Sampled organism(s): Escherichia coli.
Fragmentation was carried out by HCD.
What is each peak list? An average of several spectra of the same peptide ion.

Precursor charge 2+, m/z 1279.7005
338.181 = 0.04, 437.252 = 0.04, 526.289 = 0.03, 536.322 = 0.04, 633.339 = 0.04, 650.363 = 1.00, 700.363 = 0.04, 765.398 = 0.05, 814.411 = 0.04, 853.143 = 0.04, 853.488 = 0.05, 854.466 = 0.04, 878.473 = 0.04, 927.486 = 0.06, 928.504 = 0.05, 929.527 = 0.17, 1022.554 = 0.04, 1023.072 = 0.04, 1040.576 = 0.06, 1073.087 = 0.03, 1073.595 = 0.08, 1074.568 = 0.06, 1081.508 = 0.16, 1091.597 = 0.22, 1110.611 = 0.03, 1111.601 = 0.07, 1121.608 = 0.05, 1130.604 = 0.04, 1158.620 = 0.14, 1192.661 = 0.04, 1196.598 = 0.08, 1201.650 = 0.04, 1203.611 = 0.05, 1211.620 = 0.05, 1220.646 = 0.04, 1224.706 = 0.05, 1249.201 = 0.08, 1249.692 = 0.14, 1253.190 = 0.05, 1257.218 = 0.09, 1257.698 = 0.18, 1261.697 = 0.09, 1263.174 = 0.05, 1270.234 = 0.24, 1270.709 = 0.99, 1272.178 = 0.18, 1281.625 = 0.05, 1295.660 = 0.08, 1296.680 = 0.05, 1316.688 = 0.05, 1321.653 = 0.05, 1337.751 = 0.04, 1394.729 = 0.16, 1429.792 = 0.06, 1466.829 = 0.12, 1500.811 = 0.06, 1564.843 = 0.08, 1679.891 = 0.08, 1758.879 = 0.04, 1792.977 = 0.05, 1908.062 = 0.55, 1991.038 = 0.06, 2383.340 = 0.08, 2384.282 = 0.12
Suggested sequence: LKGN(+0.98)TGENLLALLEGRLDNVVYR
Probability correct: 90%
Alternative assignments: LKGNTGEN(+0.98)LLALLEGRLDNVVYR (5%)
Modified residues: deamidation on N4; Elemental formula: C112H188N32O36; Theoretical neutral mass: 2557.3864 Da; Protein match: Small ribosomal subunit protein uS4 (rpsD, P0A7V8); Taxon: Escherichia coli; Order not fixed by the main ion series: L1-G3, G6-E7, N8-L13, G15-R16
Fragment assignments (first sequence):
y5 650.363
precursor-H2O^2+ 1270.709
y9 1091.597
y16^2+ 929.527
b22 2384.282
y9-H2O 1073.595
y12-NH3 1429.792
y13-NH3 1500.811
y9-NH3 1074.568
y11-NH3 1316.688
y6 765.398
y20-H2O^2+ 1121.608
y10-NH3 1203.611
y5-NH3 633.339
b22^2+ 1192.661
y2 338.181
y3 437.252
y18^2+ 1022.554
y7 878.473
y18^2+ M+1 1023.072
y10 1220.646
y4 536.322
y20^2+ 1130.604
y19^2+ 1073.087